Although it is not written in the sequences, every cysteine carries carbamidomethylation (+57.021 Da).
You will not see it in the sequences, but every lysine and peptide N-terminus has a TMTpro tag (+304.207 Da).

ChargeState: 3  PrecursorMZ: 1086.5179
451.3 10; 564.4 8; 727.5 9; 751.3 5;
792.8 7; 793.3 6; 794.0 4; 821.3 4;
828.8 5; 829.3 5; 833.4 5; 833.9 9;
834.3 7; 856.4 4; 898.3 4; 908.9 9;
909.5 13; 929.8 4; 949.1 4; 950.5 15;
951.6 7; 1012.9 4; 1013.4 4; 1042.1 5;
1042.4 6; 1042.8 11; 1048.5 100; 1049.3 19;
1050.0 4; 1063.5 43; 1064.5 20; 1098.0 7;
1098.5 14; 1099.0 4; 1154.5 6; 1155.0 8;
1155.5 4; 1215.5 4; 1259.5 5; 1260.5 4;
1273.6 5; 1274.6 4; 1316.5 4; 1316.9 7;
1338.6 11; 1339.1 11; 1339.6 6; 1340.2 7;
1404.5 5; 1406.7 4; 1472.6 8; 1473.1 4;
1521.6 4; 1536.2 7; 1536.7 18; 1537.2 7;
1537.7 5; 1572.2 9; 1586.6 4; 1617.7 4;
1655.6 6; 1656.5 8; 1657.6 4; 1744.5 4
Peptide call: LACTAELPNSCNTDFDCQEYLK
Confidence: secure
PTMs: only the fixed ones
Chemical formula: C126[13C]14H219N31[15N]4O47S3
Intensity explained: 47%
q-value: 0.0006
Measured neutral mass: 3256.532 Da
Order not shown by the fragments: L1-A5, P8-S10, C11-D14, D16-Q18
Peak labels: 1048.5 = b16-18^2; 1063.5 = b7; 1064.5 = b7 isotope; 950.5 = b6; 1098.5 = y15^2; 1338.6 = b20-18^2; 451.3 = y1; 727.5 = y3; 564.4 = y2; 951.6 = b6 isotope; 1154.5 = y16^2; 1259.5 = y7; 1617.7 = b12-18; 856.4 = y4; 1406.7 = y8; 1260.5 = y7 isotope; 949.1 = y12^2; 821.3 = b5

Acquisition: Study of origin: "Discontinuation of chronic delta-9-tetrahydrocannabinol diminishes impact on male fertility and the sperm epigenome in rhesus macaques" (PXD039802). The sample was obtained from Macaca mulatta. Sample details: run type: fraction series; material: seminal fluid; mixed conditions: pre-THC, moderate THC, heavy THC and post-discontinuation samples plus pooled reference. The sample was digested using trypsin. Measurements were performed with Orbitrap Fusion as the instrument. Expect fragment mass errors of up to 0.5 m/z.